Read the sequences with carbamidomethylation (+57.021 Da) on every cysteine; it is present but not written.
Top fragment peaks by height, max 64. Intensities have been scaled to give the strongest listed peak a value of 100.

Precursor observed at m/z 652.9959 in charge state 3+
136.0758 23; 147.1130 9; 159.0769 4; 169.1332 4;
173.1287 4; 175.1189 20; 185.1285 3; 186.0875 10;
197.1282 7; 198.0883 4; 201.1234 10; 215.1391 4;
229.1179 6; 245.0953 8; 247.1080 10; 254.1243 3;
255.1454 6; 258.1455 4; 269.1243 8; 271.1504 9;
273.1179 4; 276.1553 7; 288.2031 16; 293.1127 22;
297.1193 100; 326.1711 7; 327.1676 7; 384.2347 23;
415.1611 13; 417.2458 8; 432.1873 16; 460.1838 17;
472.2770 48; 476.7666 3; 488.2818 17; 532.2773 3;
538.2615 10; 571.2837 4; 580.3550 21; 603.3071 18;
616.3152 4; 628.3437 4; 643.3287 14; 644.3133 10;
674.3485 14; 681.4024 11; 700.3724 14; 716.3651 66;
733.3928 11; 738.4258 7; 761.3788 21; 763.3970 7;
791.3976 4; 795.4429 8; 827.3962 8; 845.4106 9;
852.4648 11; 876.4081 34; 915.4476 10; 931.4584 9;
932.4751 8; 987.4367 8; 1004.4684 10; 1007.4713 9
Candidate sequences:
1. NRIPVTGGGTQDSADAELR: 0.99
Calculated mass: 1955.9661 Da
Matched intensity: 32%
Residues whose order the peaks leave open: N1-R2, P4-V5
Assigned peaks:
175.1189,y1
254.1243,b2-NH3
258.1455,internal VTG
271.1504,b2
273.1179,internal TGGG
288.2031,y2
384.2347,b3
417.2458,y3
488.2818,y4
580.3550,b5
603.3071,y5
674.3485,y6
681.4024,b6
738.4258,b7
761.3788,y7
795.4429,b8
852.4648,b9
876.4081,y8
987.4367,y9-NH3
1004.4684,y9

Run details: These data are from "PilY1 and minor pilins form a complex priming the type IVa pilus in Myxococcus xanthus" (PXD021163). The sample was obtained from Myxococcus xanthus DK 1622. Protein cleavage by trypsin. Tandem mass spectra were obtained on Q Exactive.